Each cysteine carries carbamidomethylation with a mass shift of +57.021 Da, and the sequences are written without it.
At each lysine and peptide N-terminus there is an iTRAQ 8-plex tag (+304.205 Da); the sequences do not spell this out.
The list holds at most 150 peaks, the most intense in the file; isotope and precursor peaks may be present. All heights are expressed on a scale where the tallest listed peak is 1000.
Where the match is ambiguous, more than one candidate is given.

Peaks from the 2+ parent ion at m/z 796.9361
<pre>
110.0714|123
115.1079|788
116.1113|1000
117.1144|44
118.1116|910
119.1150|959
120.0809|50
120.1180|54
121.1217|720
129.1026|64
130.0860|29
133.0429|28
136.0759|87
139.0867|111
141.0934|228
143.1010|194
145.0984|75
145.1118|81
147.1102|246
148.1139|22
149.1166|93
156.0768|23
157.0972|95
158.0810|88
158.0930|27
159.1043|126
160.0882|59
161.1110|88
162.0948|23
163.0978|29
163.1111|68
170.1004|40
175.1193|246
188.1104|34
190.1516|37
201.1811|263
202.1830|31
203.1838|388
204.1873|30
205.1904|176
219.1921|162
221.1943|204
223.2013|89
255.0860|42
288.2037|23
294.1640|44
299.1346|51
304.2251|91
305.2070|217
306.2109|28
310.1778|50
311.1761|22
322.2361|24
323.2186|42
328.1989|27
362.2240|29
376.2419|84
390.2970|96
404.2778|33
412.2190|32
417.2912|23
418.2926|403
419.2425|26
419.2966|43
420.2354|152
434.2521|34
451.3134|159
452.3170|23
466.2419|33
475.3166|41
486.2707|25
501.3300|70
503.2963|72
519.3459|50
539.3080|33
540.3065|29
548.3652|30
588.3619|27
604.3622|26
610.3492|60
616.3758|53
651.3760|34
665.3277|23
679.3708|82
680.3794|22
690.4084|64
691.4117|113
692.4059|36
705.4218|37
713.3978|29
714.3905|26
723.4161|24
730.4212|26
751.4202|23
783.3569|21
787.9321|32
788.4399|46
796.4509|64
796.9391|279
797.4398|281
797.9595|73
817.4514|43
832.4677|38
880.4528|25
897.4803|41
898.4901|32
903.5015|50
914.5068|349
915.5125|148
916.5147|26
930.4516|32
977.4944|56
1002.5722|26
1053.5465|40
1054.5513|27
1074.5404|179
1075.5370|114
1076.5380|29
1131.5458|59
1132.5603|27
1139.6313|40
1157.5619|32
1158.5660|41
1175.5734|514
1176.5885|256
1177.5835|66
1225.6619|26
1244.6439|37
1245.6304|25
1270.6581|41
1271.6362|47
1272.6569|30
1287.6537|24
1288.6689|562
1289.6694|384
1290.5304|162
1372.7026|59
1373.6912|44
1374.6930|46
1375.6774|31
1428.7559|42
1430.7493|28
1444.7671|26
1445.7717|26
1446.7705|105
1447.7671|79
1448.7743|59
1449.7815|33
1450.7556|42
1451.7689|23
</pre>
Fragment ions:
115.11: reporter ion
116.11: reporter ion
117.11: reporter ion
118.11: reporter ion
119.12: reporter ion
120.12: reporter ion
121.12: reporter ion
133.04: C(cam) immonium
158.09: y1-NH3
175.12: y1
288.20: y2
299.13: internal-PSN
328.20: y3-NH3
390.30: a1
412.22: internal-PSNL
418.29: b1
419.30: b1 isotope
486.27: y5-NH3
501.33: b2-H2O
503.30: y5
519.35: b2
616.38: y6
651.38: a3
679.37: b3
680.38: b3 isotope
713.40: y7-NH3
730.42: y7
787.93: precursor-H2O++
788.44: precursor-NH3++
796.94: precursor++
797.44: precursor++ isotope
817.45: y8
897.48: y9-NH3
898.49: y9-NH3 isotope
914.51: y9
915.51: y9 isotope
916.51: y9 2nd isotope
977.49: b6
1074.54: y10
1075.54: y10 isotope
1076.54: y10 2nd isotope
1157.56: y11-H2O
1158.57: y11-NH3
1175.57: y11
1287.65: b10-H2O
1288.67: b10-NH3
1289.67: b10-NH3 isotope
Hits: {"LTCPSNLGTGLR": "99%"}
Mods: only the fixed ones
Elemental formula: C60[13C]7H117N20[15N]O21S
Calculated monoisotopic mass: 1591.8659 Da
Precursor error: -5.2 ppm
Explained intensity: 56%
Bond coverage: 9 of 11
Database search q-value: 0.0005
Observed mass: 1591.858 Da
Specificity: one end was not made by the enzyme

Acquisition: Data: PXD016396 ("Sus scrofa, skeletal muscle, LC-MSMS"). The specimen is from Sus scrofa domesticus. The sample: run type: fraction series; strain: Duroc x Landrace x Large White crossbred; material: longissimus dorsi skeletal muscle; multiplexed diets: control (1.31% lysine), lysine deficiency (0.83% lysine), lysine rescue, pooled reference; fraction: 10. Digest: trypsin. Instrument used: Orbitrap Fusion. Fragmentation used: HCD.